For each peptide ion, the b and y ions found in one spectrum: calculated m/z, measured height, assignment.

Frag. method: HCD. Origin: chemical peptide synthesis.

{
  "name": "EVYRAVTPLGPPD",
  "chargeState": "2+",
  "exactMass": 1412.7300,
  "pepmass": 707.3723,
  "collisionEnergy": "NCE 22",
  "msms": [[1185.626, 3, "y(11)+"], [1183.647, 1, "b(11)+"], [1086.594, 70, "b(10)+"], [1029.573, 41, "b(9)+"], [1022.563, 1, "y(10)+"], [866.462, 3, "y(9)+"], [819.436, 70, "b(7)+"], [795.425, 1, "y(8)+"], [718.388, 44, "b(6)+"], [696.356, 44, "y(7)+"], [640.854, 6, "b(12)++"], [619.320, 3, "b(5)+"], [595.309, 82, "y(6)+"], [593.317, 4, "y(11)++"], [592.327, 19, "b(11)++"], [548.283, 3, "b(4)+"], [543.801, 9, "b(10)++"], [515.290, 1, "b(9)++"], [498.256, 1, "y(5)+"], [458.748, 1, "b(8)++"], [385.172, 47, "y(4)+"], [328.150, 100, "y(3)+"], [231.098, 10, "y(2)+"], [229.118, 2, "b(2)+"], [134.045, 1, "y(1)+"]]
}

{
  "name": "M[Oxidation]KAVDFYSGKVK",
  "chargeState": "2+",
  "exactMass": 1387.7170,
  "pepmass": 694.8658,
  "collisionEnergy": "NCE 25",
  "msms": [[1242.619, 3, "b(11)+"], [1241.689, 6, "y(11)+"], [1143.550, 13, "b(10)+"], [1113.594, 100, "y(10)+"], [1042.557, 75, "y(9)+"], [1015.455, 6, "b(9)+"], [958.434, 6, "b(8)+"], [943.488, 64, "y(8)+"], [871.402, 11, "b(7)+"], [828.461, 47, "y(7)+"], [708.339, 8, "b(6)+"], [681.393, 14, "y(6)+"], [621.813, 42, "b(11)++"], [621.348, 5, "y(11)++"], [572.279, 8, "b(10)++"], [561.270, 35, "b(5)+"], [557.301, 3, "y(10)++"], [518.330, 16, "y(5)+"], [479.721, 3, "b(8)++"], [446.243, 36, "b(4)+"], [431.298, 6, "y(4)+"], [347.175, 49, "b(3)+"], [276.138, 66, "b(2)+"], [246.181, 18, "y(2)+"], [147.113, 11, "y(1)+"]]
}

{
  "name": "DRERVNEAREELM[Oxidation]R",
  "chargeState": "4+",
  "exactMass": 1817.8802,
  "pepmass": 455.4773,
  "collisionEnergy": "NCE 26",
  "msms": [[693.324, 4, "y(5)+"], [631.812, 6, "y(10)++"], [582.277, 19, "y(9)++"], [564.281, 6, "y(4)+"], [548.930, 44, "b(13)+++"], [525.256, 10, "y(8)++"], [516.591, 22, "y(12)+++"], [499.918, 17, "b(12)+++"], [485.739, 10, "b(8)++"], [473.577, 8, "y(11)+++"], [462.224, 46, "b(11)+++"], [460.735, 93, "y(7)++"], [450.220, 100, "b(7)++"], [425.216, 12, "y(6)++"], [419.209, 29, "b(10)+++"], [385.699, 8, "b(6)++"], [376.195, 15, "b(9)+++"], [322.154, 9, "y(2)+"], [279.143, 13, "b(4)++"], [175.119, 21, "y(1)+"]]
}

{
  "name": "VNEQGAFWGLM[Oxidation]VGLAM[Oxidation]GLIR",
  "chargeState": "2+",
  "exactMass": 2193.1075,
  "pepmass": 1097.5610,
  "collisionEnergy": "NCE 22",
  "msms": [[1736.813, 5, "b(16)+"], [1723.902, 10, "y(16)+"], [1595.844, 28, "y(14)+"], [1589.778, 6, "b(15)+"], [1518.741, 10, "b(14)+"], [1448.775, 62, "y(13)+"], [1348.635, 31, "b(12)+"], [1262.696, 100, "y(12)+"], [1249.567, 12, "b(11)+"], [1205.674, 17, "y(11)+"], [1102.532, 15, "b(10)+"], [1092.590, 32, "y(10)+"], [991.005, 22, "y(18)++"], [989.448, 6, "b(9)+"], [945.555, 30, "y(9)+"], [932.426, 37, "b(8)+"], [926.484, 17, "y(17)++"], [846.487, 69, "y(8)+"], [789.465, 4, "y(7)+"], [746.347, 28, "b(7)+"], [676.381, 30, "y(6)+"], [605.344, 18, "y(5)+"], [599.278, 13, "b(6)+"], [471.220, 12, "b(4)+"], [458.309, 18, "y(4)+"], [288.203, 18, "y(2)+"], [214.119, 3, "b(2)+"], [175.119, 26, "y(1)+"]]
}

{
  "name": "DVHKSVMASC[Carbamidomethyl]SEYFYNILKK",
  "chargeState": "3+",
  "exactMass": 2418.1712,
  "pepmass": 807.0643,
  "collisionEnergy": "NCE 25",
  "msms": [[1088.614, 45, "y(8)+"], [1034.516, 61, "y(17)++"], [970.468, 100, "y(16)++"], [959.909, 23, "b(16)++"], [955.467, 19, "b(9)+"], [925.551, 66, "y(7)+"], [877.418, 27, "y(14)++"], [868.435, 34, "b(8)+"], [778.482, 47, "y(6)+"], [776.379, 50, "y(12)++"], [747.821, 46, "b(13)++"], [732.863, 25, "y(11)++"], [666.290, 54, "b(12)++"], [615.419, 18, "y(5)+"], [480.257, 44, "b(4)+"], [478.237, 18, "b(9)++"], [388.292, 13, "y(3)+"], [352.162, 52, "b(3)+"], [275.208, 34, "y(2)+"], [147.113, 95, "y(1)+"]]
}

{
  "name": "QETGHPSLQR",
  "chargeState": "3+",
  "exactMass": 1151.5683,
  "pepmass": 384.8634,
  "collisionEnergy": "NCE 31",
  "msms": [[600.346, 100, "y(5)+"], [503.294, 34, "y(4)+"], [448.241, 13, "y(8)++"], [416.262, 11, "y(3)+"], [397.717, 8, "y(7)++"], [369.206, 10, "y(6)++"], [303.178, 7, "y(2)+"], [300.677, 31, "y(5)++"], [252.150, 1, "y(4)++"], [175.119, 9, "y(1)+"]]
}

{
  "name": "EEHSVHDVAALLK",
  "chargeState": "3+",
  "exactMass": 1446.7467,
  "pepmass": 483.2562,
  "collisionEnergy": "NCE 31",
  "msms": [[729.451, 35, "y(7)+"], [651.328, 94, "b(12)++"], [614.424, 27, "y(6)+"], [595.338, 46, "y(11)++"], [538.244, 51, "b(10)++"], [526.809, 28, "y(10)++"], [515.355, 46, "y(5)+"], [502.725, 51, "b(9)++"], [467.207, 21, "b(8)++"], [444.318, 12, "y(4)+"], [433.758, 32, "y(8)++"], [417.672, 27, "b(7)++"], [360.159, 23, "b(6)++"], [260.197, 39, "y(2)+"], [187.144, 7, "y(3)++"], [147.113, 100, "y(1)+"]]
}

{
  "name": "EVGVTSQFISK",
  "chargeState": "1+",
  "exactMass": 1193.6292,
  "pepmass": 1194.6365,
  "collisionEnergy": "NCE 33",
  "msms": [[1065.594, 8, "y(10)+"], [1048.531, 5, "b(10)+"], [966.525, 46, "y(9)+"], [961.499, 15, "b(9)+"], [909.504, 9, "y(8)+"], [848.415, 59, "b(8)+"], [810.436, 65, "y(7)+"], [709.388, 72, "y(6)+"], [701.346, 37, "b(7)+"], [622.356, 39, "y(5)+"], [573.288, 14, "b(6)+"], [494.297, 100, "y(4)+"], [486.256, 28, "b(5)+"], [385.208, 27, "b(4)+"], [347.229, 30, "y(3)+"], [286.140, 28, "b(3)+"], [234.145, 43, "y(2)+"], [229.118, 9, "b(2)+"], [147.113, 3, "y(1)+"]]
}

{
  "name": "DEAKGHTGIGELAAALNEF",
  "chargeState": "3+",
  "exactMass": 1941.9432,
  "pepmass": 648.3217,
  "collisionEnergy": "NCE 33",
  "msms": [[1095.506, 7, "b(11)+"], [909.442, 5, "b(9)+"], [889.439, 6, "b(18)++"], [824.918, 7, "b(17)++"], [767.897, 9, "b(16)++"], [739.337, 4, "b(7)+"], [711.355, 45, "b(15)++"], [675.836, 84, "b(14)++"], [640.318, 85, "b(13)++"], [638.289, 3, "b(6)+"], [604.799, 43, "b(12)++"], [593.293, 6, "y(5)+"], [548.257, 43, "b(11)++"], [483.736, 3, "b(10)++"], [455.225, 5, "b(9)++"], [409.172, 3, "y(3)+"], [398.683, 4, "b(8)++"], [316.114, 11, "b(3)+"], [295.129, 6, "y(2)+"], [245.077, 41, "b(2)+"], [166.086, 100, "y(1)+"]]
}

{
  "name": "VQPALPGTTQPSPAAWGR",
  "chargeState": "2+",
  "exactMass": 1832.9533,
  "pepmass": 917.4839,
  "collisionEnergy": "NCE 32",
  "msms": [[1606.834, 8, "y(16)+"], [1509.781, 1, "y(15)+"], [1438.744, 5, "y(14)+"], [1325.660, 100, "y(13)+"], [1228.607, 6, "y(12)+"], [1171.585, 4, "y(11)+"], [1070.538, 9, "y(10)+"], [993.536, 1, "b(10)+"], [969.490, 7, "y(9)+"], [841.432, 42, "y(8)+"], [803.920, 17, "y(16)++"], [764.430, 1, "b(8)+"], [744.379, 2, "y(7)+"], [719.875, 12, "y(14)++"], [663.333, 49, "y(13)++"], [657.347, 6, "y(6)+"], [606.361, 1, "b(6)+"], [509.308, 17, "b(5)+"], [489.257, 2, "y(4)+"], [418.220, 5, "y(3)+"], [396.224, 15, "b(4)+"], [325.187, 3, "b(3)+"], [232.140, 6, "y(2)+"], [228.134, 38, "b(2)+"], [175.119, 2, "y(1)+"]]
}

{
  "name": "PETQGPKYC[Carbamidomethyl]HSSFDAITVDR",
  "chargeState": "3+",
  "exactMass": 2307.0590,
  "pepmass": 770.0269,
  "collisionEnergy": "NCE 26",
  "msms": [[1198.531, 8, "b(10)+"], [1110.543, 82, "y(10)+"], [1106.010, 14, "y(19)++"], [1067.481, 25, "b(19)++"], [1061.472, 20, "b(9)+"], [1041.489, 85, "y(18)++"], [1023.511, 92, "y(9)+"], [990.965, 9, "y(17)++"], [936.479, 50, "y(8)+"], [926.936, 80, "y(16)++"], [909.909, 32, "b(16)++"], [901.441, 6, "b(8)+"], [898.425, 40, "y(15)++"], [853.367, 54, "b(15)++"], [817.849, 62, "b(14)++"], [789.410, 65, "y(7)+"], [785.851, 7, "y(13)++"], [760.335, 47, "b(13)++"], [704.320, 20, "y(12)++"], [686.801, 46, "b(12)++"], [674.383, 58, "y(6)+"], [643.285, 100, "b(11)++"], [624.304, 28, "y(11)++"], [603.346, 31, "y(5)+"], [599.769, 80, "b(10)++"], [490.262, 36, "y(4)+"], [456.209, 16, "b(4)+"], [389.214, 6, "y(3)+"], [328.150, 27, "b(3)+"], [227.103, 61, "b(2)+"], [175.119, 55, "y(1)+"]]
}

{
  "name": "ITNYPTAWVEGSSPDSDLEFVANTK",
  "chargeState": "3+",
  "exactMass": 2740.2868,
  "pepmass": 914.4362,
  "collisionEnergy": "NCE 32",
  "msms": [[1335.643, 77, "y(12)+"], [1319.627, 23, "b(12)+"], [1123.563, 24, "y(10)+"], [947.462, 22, "b(8)+"], [921.504, 20, "y(8)+"], [848.389, 19, "y(16)++"], [808.420, 41, "y(7)+"], [761.383, 43, "b(7)+"], [679.377, 61, "y(6)+"], [668.325, 29, "y(12)++"], [532.309, 32, "y(5)+"], [492.245, 61, "b(4)+"], [433.241, 72, "y(4)+"], [362.203, 32, "y(3)+"], [329.182, 100, "b(3)+"], [248.160, 31, "y(2)+"], [215.139, 64, "b(2)+"], [147.113, 32, "y(1)+"]]
}

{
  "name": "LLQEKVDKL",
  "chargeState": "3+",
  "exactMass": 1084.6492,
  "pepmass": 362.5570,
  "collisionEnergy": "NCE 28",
  "msms": [[859.488, 17, "y(7)+"], [826.467, 1, "b(7)+"], [731.430, 42, "y(6)+"], [602.387, 19, "y(5)+"], [486.790, 100, "y(8)++"], [484.277, 2, "b(4)+"], [477.785, 11, "b(8)++"], [474.292, 19, "y(4)+"], [430.248, 52, "y(7)++"], [375.224, 22, "y(3)+"], [366.219, 3, "y(6)++"], [355.234, 3, "b(3)+"], [301.697, 4, "y(5)++"], [260.197, 28, "y(2)+"], [237.650, 1, "y(4)++"], [227.175, 13, "b(2)+"], [132.102, 22, "y(1)+"]]
}

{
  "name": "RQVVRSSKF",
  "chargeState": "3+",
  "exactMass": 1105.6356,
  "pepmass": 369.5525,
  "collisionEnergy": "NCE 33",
  "msms": [[950.542, 3, "y(8)+"], [813.469, 4, "b(7)+"], [726.437, 4, "b(6)+"], [723.415, 3, "y(6)+"], [624.346, 2, "y(5)+"], [483.304, 22, "b(4)+"], [471.286, 100, "b(8)++"], [407.238, 74, "b(7)++"], [384.235, 41, "b(3)+"], [363.722, 18, "b(6)++"], [320.206, 38, "b(5)++"], [294.181, 3, "y(2)+"], [285.167, 29, "b(2)+"], [166.086, 99, "y(1)+"]]
}